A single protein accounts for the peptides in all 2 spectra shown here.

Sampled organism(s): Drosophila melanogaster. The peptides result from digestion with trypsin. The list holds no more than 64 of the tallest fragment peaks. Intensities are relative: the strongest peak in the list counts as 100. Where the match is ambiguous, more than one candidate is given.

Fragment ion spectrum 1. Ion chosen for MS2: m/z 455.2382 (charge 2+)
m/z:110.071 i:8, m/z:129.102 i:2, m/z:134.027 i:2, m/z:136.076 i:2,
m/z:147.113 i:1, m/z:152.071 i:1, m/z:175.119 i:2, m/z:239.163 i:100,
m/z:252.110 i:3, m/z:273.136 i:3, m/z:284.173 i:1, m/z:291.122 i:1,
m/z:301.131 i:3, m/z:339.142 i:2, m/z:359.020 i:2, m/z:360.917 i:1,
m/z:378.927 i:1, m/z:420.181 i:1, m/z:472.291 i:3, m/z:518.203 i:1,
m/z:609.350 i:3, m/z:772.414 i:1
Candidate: HYHPTVR (99%)
Annotated peaks:
m/z:110.071 i:8 label:immonium H, m/z:129.102 i:2 label:n/a, m/z:134.027 i:2 label:n/a, m/z:136.076 i:2 label:immonium Y,
m/z:147.113 i:1 label:n/a, m/z:152.071 i:1 label:n/a, m/z:175.119 i:2 label:y1, m/z:239.163 i:100 label:n/a,
m/z:252.110 i:3 label:n/a, m/z:273.136 i:3 label:a2, m/z:284.173 i:1 label:n/a, m/z:291.122 i:1 label:n/a,
m/z:301.131 i:3 label:b2, m/z:339.142 i:2 label:n/a, m/z:359.020 i:2 label:n/a, m/z:360.917 i:1 label:n/a,
m/z:378.927 i:1 label:n/a, m/z:420.181 i:1 label:b3-H2O, m/z:472.291 i:3 label:y4, m/z:518.203 i:1 label:n/a,
m/z:609.350 i:3 label:y5, m/z:772.414 i:1 label:y6

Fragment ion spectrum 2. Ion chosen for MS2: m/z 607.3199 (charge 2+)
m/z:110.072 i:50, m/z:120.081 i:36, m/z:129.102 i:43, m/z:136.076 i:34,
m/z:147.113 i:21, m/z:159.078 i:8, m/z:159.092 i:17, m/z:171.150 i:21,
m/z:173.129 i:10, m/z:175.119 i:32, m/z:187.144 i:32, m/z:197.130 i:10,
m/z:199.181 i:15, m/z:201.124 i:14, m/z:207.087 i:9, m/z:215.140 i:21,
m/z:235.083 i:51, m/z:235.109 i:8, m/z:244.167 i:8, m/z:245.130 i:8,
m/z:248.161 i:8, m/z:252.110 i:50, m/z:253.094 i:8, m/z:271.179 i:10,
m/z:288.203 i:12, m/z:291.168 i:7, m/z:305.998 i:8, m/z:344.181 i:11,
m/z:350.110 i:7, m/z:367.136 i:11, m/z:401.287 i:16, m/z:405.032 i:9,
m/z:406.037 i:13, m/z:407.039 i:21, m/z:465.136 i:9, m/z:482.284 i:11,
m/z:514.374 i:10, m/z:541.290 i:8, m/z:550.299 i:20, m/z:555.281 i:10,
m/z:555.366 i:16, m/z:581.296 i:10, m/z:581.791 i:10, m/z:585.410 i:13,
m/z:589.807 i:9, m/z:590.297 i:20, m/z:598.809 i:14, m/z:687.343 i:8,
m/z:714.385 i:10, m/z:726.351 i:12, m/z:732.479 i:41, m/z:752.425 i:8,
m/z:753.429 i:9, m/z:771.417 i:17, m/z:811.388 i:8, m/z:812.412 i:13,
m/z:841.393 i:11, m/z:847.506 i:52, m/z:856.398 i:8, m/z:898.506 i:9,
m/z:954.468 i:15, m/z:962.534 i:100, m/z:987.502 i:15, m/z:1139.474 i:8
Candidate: NHDDFAIILR (99%)
Annotated peaks:
m/z:110.072 i:50 label:immonium H, m/z:120.081 i:36 label:immonium F, m/z:129.102 i:43 label:n/a, m/z:136.076 i:34 label:n/a,
m/z:147.113 i:21 label:n/a, m/z:159.078 i:8 label:n/a, m/z:159.092 i:17 label:n/a, m/z:171.150 i:21 label:n/a,
m/z:173.129 i:10 label:n/a, m/z:175.119 i:32 label:y1, m/z:187.144 i:32 label:n/a, m/z:197.130 i:10 label:n/a,
m/z:199.181 i:15 label:n/a, m/z:201.124 i:14 label:n/a, m/z:207.087 i:9 label:n/a, m/z:215.140 i:21 label:n/a,
m/z:235.083 i:51 label:b2-NH3, m/z:235.109 i:8 label:n/a, m/z:244.167 i:8 label:n/a, m/z:245.130 i:8 label:n/a,
m/z:248.161 i:8 label:n/a, m/z:252.110 i:50 label:b2, m/z:253.094 i:8 label:int(HD), m/z:271.179 i:10 label:y2-NH3,
m/z:288.203 i:12 label:y2, m/z:291.168 i:7 label:n/a, m/z:305.998 i:8 label:n/a, m/z:344.181 i:11 label:n/a,
m/z:350.110 i:7 label:b3-NH3, m/z:367.136 i:11 label:b3, m/z:401.287 i:16 label:y3, m/z:405.032 i:9 label:n/a,
m/z:406.037 i:13 label:n/a, m/z:407.039 i:21 label:n/a, m/z:465.136 i:9 label:b4-NH3, m/z:482.284 i:11 label:n/a,
m/z:514.374 i:10 label:y4, m/z:541.290 i:8 label:y9-H2O^2, m/z:550.299 i:20 label:y9^2, m/z:555.281 i:10 label:n/a,
m/z:555.366 i:16 label:n/a, m/z:581.296 i:10 label:n/a, m/z:581.791 i:10 label:n/a, m/z:585.410 i:13 label:y5,
m/z:589.807 i:9 label:n/a, m/z:590.297 i:20 label:n/a, m/z:598.809 i:14 label:parent-NH3^2, m/z:687.343 i:8 label:n/a,
m/z:714.385 i:10 label:n/a, m/z:726.351 i:12 label:n/a, m/z:732.479 i:41 label:y6, m/z:752.425 i:8 label:n/a,
m/z:753.429 i:9 label:n/a, m/z:771.417 i:17 label:n/a, m/z:811.388 i:8 label:n/a, m/z:812.412 i:13 label:n/a,
m/z:841.393 i:11 label:n/a, m/z:847.506 i:52 label:y7, m/z:856.398 i:8 label:n/a, m/z:898.506 i:9 label:n/a,
m/z:954.468 i:15 label:n/a, m/z:962.534 i:100 label:y8, m/z:987.502 i:15 label:n/a, m/z:1139.474 i:8 label:n/a

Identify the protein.
Nucleolar complex protein 3 (Noc3, Q9VI82).

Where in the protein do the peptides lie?
NHDDFAIILR (614-623), HYHPTVR (718-724).

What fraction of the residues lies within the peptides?
2% of the sequence (17 out of 822 residues).